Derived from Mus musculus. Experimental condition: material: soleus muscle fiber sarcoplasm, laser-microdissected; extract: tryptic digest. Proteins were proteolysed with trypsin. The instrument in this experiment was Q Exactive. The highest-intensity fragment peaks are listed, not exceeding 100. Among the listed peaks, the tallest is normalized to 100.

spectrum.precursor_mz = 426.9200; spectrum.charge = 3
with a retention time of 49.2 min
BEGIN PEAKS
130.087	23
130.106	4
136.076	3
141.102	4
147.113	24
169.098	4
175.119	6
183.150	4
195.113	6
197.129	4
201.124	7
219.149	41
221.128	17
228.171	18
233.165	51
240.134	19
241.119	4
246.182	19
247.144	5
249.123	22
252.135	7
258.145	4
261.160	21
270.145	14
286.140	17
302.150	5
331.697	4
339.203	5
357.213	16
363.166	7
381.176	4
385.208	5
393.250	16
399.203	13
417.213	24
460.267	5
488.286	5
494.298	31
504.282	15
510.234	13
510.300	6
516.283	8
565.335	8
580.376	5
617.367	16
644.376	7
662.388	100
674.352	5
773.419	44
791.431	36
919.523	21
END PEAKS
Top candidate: LFVKEPATFVK
P(correct): 0.99
Chemical formula: C63H99N13O15 | Mass error: -0.1 ppm | Explained intensity: 85% | Protein: Titin (Ttn, A2ASS6) | Precursor neutral mass: 1277.738 Da | Residues the ladder does not order: L1-F2
Assignments:
| m/z | ion |
|---|---|
| 130.087 | y1-17 |
| 141.102 | internal PA-28 |
| 147.113 | y1 |
| 169.098 | internal PA |
| 197.129 | y3^2 |
| 219.149 | internal FV-28 |
| 221.128 | internal TF-28 |
| 228.171 | y2-18 |
| 233.165 | a2 |
| 240.134 | internal KE-18 |
| 246.182 | y2 |
| 247.144 | internal FV |
| 249.123 | internal TF |
| 252.135 | internal PAT-18 |
| 258.145 | internal KE |
| 261.160 | b2 |
| 270.145 | internal PAT |
| 331.697 | y6^2 |
| 339.203 | internal VKE-18 |
| 357.213 | internal VKE |
| 393.250 | y3 |
| 417.213 | internal PATF |
| 460.267 | y8^2 |
| 494.298 | y4 |
| 504.282 | internal FVKE |
| 516.283 | internal PATFV |
| 565.335 | y5 |
| 617.367 | b5 |
| 644.376 | y6-18 |
| 662.388 | y6 |
| 773.419 | y7-18 |
| 791.431 | y7 |
| 919.523 | y8 |